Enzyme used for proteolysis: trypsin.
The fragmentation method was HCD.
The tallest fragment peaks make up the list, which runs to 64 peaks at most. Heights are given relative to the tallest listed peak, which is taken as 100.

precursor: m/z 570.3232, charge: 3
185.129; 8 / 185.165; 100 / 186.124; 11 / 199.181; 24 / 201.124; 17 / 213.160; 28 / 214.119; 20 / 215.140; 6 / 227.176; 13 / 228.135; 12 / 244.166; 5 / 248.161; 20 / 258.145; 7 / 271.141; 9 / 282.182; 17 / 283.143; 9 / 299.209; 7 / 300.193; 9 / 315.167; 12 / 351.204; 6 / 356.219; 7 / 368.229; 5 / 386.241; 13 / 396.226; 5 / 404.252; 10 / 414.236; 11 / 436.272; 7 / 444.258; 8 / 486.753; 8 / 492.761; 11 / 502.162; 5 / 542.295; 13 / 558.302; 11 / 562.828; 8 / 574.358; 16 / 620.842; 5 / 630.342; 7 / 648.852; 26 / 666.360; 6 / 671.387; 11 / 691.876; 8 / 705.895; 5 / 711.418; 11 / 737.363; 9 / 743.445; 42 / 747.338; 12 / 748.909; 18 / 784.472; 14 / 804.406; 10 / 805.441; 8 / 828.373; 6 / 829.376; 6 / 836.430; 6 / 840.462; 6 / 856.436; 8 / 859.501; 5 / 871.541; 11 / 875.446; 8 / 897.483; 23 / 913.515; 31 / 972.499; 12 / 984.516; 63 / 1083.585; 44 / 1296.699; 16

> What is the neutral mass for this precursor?
The calculation (m/z − 1.00728) × 3 returns 1707.948 Da.

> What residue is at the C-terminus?
Lysine (K).

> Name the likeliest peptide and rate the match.
VISLGGVVSGEHGIGVTK [0.99]

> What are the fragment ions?
248.16 y2; 404.25 y4; 574.36 y6; 711.42 y7; 840.46 y8; 897.48 y9; 984.52 y10; 492.76 y10^2; 1083.59 y11; 542.30 y11^2; 1296.70 y14; 648.85 y14^2; 748.91 y16^2; 213.16 b2; 300.19 b3; 386.24 y4-18; 282.18 b3-18; 185.17 a2; 201.12 int(IS); 214.12 int(GGV); 228.14 int(LGG); 258.15 int(SLG); 315.17 int(SLGG)

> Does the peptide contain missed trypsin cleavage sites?
It has none.

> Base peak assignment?
What appears at m/z 185.165 is a2, namely the first 2 residues (VI), charge 1+, minus CO.

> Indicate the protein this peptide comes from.
Oxidoreductase, FAD-binding (CT1139, Q8KDB5), residues 632 to 649.